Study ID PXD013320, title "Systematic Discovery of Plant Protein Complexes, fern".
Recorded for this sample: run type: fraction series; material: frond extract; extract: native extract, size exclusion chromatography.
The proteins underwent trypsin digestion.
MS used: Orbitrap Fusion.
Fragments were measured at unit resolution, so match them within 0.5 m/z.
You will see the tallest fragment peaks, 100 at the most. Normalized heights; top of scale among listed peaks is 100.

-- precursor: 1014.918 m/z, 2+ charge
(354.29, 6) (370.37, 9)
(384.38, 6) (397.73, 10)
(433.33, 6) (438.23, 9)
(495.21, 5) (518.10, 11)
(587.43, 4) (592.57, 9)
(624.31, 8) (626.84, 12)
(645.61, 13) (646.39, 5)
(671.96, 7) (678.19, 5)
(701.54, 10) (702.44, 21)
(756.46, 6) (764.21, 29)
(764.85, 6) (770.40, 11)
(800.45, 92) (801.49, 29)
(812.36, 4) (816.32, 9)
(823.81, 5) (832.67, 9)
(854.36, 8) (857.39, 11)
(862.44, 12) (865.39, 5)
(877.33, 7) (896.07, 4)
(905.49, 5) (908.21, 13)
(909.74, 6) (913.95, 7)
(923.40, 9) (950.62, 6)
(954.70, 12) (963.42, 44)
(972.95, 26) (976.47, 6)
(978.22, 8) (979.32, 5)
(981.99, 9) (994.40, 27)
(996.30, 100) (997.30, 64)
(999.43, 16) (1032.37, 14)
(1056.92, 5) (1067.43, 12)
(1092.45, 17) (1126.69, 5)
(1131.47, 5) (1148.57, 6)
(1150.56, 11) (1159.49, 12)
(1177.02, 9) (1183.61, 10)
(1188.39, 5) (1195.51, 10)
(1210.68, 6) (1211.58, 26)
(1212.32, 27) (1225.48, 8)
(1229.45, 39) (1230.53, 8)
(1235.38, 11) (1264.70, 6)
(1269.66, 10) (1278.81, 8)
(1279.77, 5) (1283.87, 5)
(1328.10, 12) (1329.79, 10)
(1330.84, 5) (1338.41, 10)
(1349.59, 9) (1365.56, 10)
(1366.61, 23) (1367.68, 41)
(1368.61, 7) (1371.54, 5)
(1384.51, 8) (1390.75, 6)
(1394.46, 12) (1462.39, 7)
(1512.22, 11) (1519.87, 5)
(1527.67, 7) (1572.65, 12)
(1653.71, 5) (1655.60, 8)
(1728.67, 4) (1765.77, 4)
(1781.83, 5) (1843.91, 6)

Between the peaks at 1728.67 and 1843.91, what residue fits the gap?
The two peaks differ by 115.24; this matches aspartate (D), residue mass 115.03.

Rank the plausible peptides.
1. GQDGGSC(+57.02)PSGYYPGGPDETK, 0.99

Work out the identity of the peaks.
- 800.45: y8
- 963.42: y9
- 1126.69: y10
- 1183.61: y11
- 592.57: y11^2
- 1367.68: y13
- 1527.67: y14
- 1728.67: y17
- 1843.91: y18
- 1229.45: b12
- 1781.83: b18
- 1349.59: y13-H2O
- 1653.71: y16-H2O
- 1211.58: b12-H2O
- 1212.32: b12-NH3
- 1365.56: b14-H2O
- 1366.61: b14-NH3
- 801.49: y8 M+1
- 1230.53: b12 M+1
- 1368.61: y13 M+1

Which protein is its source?
Pathogenesis-related protein 5 (KP509_28G024100, A0A8T2RBM9), residues 145 to 164; it is shared, with other genes numbering 2.

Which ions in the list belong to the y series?
y8, y9, y10, y11, y13, y14, y17 and y18.

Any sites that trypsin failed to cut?
None present.

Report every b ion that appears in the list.
b12 and b18.